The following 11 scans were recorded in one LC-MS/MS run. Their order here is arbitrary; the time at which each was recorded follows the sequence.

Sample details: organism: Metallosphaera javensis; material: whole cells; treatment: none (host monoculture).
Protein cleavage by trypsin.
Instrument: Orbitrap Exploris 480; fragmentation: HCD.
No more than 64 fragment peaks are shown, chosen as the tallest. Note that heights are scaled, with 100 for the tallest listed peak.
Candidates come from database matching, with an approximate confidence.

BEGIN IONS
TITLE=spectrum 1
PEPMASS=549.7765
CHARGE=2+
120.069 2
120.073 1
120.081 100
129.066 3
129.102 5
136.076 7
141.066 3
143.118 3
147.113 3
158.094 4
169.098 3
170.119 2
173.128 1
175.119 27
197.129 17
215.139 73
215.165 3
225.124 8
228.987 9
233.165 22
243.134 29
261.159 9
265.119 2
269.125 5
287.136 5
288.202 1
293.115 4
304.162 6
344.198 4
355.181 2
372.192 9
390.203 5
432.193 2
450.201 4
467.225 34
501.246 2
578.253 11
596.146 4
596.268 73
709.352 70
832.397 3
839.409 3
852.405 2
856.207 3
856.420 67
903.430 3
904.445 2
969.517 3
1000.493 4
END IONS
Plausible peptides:
#1 ELFLEYER | 99%
Marked peaks:
120.081: F immonium
136.076: Y immonium
158.094: y1-NH3
175.119: y1
215.139: a2
225.124: b2-H2O
233.165: internal LF-CO
243.134: b2
261.159: internal LF
265.119: internal EY-CO
287.136: y2-NH3
293.115: internal EY
304.162: y2
355.181: y5^2
372.192: b3-H2O
390.203: b3
450.201: y3-NH3
467.225: y3
578.253: y4-H2O
596.268: y4
709.352: y5
856.420: y6
tR = 48.7 min

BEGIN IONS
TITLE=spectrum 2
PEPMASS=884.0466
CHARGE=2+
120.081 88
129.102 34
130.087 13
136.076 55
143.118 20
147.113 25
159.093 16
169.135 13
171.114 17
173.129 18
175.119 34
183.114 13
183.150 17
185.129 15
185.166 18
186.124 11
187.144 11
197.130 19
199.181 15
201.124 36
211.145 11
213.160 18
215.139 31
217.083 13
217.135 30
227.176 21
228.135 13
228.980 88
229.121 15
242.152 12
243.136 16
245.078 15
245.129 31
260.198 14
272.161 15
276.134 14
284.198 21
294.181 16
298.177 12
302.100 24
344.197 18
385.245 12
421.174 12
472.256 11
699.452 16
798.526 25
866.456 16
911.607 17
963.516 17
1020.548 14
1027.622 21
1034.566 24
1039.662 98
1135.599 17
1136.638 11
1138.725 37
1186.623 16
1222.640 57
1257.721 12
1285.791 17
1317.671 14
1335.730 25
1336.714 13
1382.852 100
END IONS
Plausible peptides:
#1 LGLTPFVGAIVAGIILGR | 99%
Marked peaks:
120.081: F immonium
143.118: a2
171.114: b2
175.119: y1
228.135: internal VGA
242.152: internal GAI
272.161: internal GLT
284.198: b3
344.197: internal PFV
385.245: b4
472.256: internal PFVGA
699.452: y7
798.526: y8
911.607: y9
1039.662: y11
1138.725: y12
1285.791: y13
1382.852: y14
tR = 81.4 min

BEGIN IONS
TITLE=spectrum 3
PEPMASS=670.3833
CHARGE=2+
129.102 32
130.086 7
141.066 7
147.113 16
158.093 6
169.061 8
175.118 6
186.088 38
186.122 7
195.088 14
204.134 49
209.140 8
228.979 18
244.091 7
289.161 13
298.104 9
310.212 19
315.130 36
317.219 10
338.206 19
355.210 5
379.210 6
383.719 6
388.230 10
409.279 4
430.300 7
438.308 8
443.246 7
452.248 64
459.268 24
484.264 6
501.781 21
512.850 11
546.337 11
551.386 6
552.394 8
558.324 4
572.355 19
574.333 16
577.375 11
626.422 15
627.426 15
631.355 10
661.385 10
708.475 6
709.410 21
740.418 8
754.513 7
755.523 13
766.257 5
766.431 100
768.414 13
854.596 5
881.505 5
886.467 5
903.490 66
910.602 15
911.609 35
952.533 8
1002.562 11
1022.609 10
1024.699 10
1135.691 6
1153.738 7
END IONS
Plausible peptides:
#1 [Gln->pyro-Glu]-QLIVHGHIAVGGR | 99%
Marked peaks:
158.093: y1-NH3
175.118: y1
195.088: internal HG
289.161: y3
310.212: a3
338.206: b3
355.210: y7^2
379.210: internal GHIA
383.719: y8^2
388.230: y4
452.248: y9^2
459.268: y5
501.781: y10^2
546.337: a5
558.324: y11^2
572.355: y6
574.333: b5
631.355: b6
709.410: y7
740.418: a7
766.431: y8
768.414: b7
881.505: b8
886.467: y9-NH3
903.490: y9
952.533: b9
1002.562: y10
Probable second peptide in the scan: ANELGVKPVLIGK (2+), giving y1 147.113, b2 186.088, y2 204.134, b3 315.130, y3 317.219, y4 430.300, y6 626.422, y7 754.513, y9 910.602
tR = 36.8 min

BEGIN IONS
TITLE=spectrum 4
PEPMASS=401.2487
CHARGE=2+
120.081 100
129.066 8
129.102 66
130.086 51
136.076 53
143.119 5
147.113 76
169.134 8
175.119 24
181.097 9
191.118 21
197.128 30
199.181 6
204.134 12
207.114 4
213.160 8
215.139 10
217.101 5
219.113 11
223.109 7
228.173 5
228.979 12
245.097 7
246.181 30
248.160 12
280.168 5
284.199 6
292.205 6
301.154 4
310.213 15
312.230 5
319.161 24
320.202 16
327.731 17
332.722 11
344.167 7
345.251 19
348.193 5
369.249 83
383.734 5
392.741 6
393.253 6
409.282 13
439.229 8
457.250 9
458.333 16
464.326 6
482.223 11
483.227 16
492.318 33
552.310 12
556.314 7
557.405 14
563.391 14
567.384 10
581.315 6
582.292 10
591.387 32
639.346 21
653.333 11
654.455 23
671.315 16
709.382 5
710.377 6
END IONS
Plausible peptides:
#1 M[Oxidation]PVLVVK | 99%
Marked peaks:
129.102: y1-H2O
130.086: y1-NH3
147.113: y1
181.097: b2-CH4SO
217.101: a2
228.173: y2-H2O
245.097: b2
246.181: y2
280.168: b3-CH4SO
310.213: internal PVL
312.230: internal VLV
327.731: y6^2
344.167: b3
345.251: y3
369.249: prec-CH4SO^2
392.741: prec-NH3^2
393.253: b4-CH4SO
409.282: internal PVLV
457.250: b4
458.333: y4
492.318: b5-CH4SO
556.314: b5
557.405: y5
591.387: b6-CH4SO
654.455: y6
tR = 29.1 min

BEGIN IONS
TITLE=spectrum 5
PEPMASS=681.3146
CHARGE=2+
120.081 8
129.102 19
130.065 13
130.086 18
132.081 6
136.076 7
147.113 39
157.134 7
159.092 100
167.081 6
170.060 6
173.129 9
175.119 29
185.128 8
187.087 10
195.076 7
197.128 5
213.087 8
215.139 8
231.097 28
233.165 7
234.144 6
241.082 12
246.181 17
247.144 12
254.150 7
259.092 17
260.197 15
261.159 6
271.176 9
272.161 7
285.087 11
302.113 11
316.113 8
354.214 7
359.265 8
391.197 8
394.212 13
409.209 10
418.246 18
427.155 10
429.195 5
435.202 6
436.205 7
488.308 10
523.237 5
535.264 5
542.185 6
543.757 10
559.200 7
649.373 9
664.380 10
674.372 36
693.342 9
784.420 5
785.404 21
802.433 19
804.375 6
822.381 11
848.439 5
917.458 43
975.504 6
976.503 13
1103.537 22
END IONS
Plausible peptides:
#1 EEWDQGEEIVK | 99%
Marked peaks:
129.102: y1-H2O
130.086: y1-NH3
147.113: y1
159.092: W immonium
231.097: a2
241.082: b2-H2O
246.181: y2
259.092: b2
302.113: internal WD
316.113: internal GEE
359.265: y3
429.195: internal GEEI
488.308: y4
542.185: b4-H2O
543.757: y9-NH3^2
674.372: y6
784.420: y7-H2O
785.404: y7-NH3
802.433: y7
917.458: y8
1103.537: y9
tR = 40.6 min

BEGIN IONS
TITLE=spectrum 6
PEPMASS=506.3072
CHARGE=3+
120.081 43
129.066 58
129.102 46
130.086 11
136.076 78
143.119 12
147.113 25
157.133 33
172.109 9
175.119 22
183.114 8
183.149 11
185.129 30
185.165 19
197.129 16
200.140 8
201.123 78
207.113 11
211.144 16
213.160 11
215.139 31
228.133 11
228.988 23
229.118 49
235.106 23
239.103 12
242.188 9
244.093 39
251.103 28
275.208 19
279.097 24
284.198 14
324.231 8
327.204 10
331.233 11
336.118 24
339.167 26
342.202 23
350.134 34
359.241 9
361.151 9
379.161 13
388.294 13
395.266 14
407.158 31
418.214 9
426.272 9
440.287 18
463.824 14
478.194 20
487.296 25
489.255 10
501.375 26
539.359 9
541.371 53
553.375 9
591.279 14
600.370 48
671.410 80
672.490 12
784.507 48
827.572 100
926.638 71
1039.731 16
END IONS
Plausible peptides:
#1 AGDYAIVGVAVLLKK | 99%
Marked peaks:
129.066: b2
129.102: y1-H2O
130.086: y1-NH3
136.076: Y immonium
147.113: y1
228.133: internal GVA
244.093: b3
275.208: y2
284.198: internal AIV
327.204: internal VGVA
336.118: internal GDY
350.134: internal DYA
379.161: a4
388.294: y3
407.158: b4
463.824: y9^2
478.194: b5
501.375: y4
591.279: b6
827.572: y8
926.638: y9
1039.731: y10
Probable second peptide in the scan: DLLAIQAIR (2+), giving y1 175.119, b2 229.118, b3 342.202, y3 359.241, y4 487.296, y7 784.507
tR = 59.3 min

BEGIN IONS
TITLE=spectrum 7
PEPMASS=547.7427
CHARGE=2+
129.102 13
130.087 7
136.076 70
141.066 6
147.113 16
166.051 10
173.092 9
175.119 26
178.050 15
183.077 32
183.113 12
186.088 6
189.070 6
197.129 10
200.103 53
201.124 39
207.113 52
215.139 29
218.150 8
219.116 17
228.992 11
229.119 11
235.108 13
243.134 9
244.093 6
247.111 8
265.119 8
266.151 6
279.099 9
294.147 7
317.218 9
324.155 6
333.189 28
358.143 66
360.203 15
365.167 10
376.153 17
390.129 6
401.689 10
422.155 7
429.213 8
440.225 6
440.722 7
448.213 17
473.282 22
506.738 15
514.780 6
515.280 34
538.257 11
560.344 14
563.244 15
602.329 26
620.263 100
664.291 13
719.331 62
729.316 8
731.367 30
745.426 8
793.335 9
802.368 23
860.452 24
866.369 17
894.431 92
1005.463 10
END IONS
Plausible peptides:
#1 EVM[Oxidation]VGDDTGR | 99%
Marked peaks:
175.119: y1
201.124: a2
229.119: b2
333.189: y3
358.143: b3-H2O
376.153: b3
448.213: y4
563.244: y5
620.263: y6
719.331: y7
802.368: y8-CH4SO
866.369: y8
tR = 24.1 min

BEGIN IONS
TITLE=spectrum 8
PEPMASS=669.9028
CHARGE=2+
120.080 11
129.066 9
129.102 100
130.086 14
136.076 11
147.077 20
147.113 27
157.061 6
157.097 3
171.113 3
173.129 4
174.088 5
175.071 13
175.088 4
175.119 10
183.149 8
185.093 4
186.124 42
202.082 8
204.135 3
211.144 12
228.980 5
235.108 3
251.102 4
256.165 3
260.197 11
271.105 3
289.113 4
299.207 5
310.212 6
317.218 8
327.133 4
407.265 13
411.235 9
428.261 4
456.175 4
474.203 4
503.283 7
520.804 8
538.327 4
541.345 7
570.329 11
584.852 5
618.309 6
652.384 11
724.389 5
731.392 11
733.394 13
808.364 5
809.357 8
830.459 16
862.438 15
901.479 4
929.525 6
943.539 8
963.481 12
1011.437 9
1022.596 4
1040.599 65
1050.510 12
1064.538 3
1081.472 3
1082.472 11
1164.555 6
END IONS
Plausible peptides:
#1 LGKPLVLDADGLK | 99%
Marked peaks:
129.102: y1-H2O
130.086: y1-NH3
147.113: y1
171.113: b2
260.197: y2
299.207: b3
310.212: internal PLV
317.218: y3
503.283: y5
520.804: y10^2
538.327: internal PLVLD
584.852: y11^2
618.309: y6
731.392: y7
830.459: y8
943.539: y9
1022.596: b10
1040.599: y10
tR = 41.0 min

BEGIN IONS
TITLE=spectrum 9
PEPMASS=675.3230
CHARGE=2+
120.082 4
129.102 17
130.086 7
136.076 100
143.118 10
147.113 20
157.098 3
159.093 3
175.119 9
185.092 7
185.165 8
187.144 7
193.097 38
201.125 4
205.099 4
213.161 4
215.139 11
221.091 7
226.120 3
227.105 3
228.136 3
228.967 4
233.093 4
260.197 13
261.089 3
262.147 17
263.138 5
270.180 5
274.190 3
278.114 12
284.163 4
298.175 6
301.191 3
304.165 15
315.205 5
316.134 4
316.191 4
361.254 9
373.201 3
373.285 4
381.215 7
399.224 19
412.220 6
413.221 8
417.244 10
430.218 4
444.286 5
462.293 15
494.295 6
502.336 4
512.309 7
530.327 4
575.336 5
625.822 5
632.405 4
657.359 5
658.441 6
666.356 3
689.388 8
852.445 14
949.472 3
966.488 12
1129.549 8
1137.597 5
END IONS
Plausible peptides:
#1 GYYNYNLTVDK | 99%
Marked peaks:
129.102: y1-H2O
130.086: y1-NH3
136.076: Y immonium
147.113: y1
193.097: a2
221.091: b2
575.336: y5
689.388: y6
852.445: y7
966.488: y8
1129.549: y9
tR = 41.1 min

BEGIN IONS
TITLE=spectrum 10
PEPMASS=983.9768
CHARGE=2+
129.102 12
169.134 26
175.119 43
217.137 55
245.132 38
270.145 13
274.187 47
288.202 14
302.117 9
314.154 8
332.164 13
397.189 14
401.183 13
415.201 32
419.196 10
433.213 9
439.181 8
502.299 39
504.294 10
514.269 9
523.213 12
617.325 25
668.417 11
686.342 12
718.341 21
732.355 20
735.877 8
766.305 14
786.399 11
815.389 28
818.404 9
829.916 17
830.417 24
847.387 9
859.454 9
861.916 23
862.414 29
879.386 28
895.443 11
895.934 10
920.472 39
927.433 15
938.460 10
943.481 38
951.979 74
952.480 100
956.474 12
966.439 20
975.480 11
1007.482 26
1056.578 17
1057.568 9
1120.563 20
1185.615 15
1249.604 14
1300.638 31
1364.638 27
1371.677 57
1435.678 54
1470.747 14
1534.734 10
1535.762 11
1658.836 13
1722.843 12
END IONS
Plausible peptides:
#1 IMSTVADELKM[Oxidation]DDVEVR | 99%
Marked peaks:
175.119: y1
217.137: a2
245.132: b2
274.187: y2
314.154: b3-H2O
332.164: b3
415.201: b4-H2O
419.196: internal MSTV
433.213: b4
502.299: y4
514.269: b5-H2O
617.325: y5
718.341: b7
732.355: y6
786.399: y14-CH4SO^2
815.389: y7-CH4SO
818.404: y14^2
829.916: y15-CH4SO^2
830.417: y15-CH4SO^2 M+1
847.387: b8
861.916: y15^2
862.414: y15^2 M+1
879.386: y7
927.433: y16^2
943.481: y8-CH4SO
951.979: prec-CH4SO^2
952.480: prec-CH4SO^2 M+1
1007.482: y8
1120.563: y9
1185.615: y10-CH4SO
1249.604: y10
1300.638: y11-CH4SO
1364.638: y11
1371.677: y12-CH4SO
1435.678: y12
1470.747: y13-CH4SO
1534.734: y13
1722.843: y15
tR = 46.6 min

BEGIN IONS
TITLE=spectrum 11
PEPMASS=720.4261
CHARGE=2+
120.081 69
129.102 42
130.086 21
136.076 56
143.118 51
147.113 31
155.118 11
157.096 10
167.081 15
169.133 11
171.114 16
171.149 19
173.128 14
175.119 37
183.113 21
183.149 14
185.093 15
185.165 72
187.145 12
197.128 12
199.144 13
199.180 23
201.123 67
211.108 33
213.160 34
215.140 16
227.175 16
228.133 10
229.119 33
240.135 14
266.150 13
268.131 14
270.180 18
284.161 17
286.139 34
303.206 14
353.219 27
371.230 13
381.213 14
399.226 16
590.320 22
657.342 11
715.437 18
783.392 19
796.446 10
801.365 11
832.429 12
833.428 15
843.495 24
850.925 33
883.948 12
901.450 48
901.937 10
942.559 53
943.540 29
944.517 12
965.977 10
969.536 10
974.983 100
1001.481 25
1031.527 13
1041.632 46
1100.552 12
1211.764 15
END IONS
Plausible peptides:
#1 EVGIVVQADLIGVK | 99%
Marked peaks:
129.102: y1-H2O
130.086: y1-NH3
147.113: y1
201.123: a2
211.108: b2-H2O
229.119: b2
268.131: b3-H2O
270.180: internal VGI
286.139: b3
303.206: y3
371.230: a4
381.213: b4-H2O
399.226: b4
715.437: y7
843.495: y8
942.559: y9
1041.632: y10
tR = 64.7 min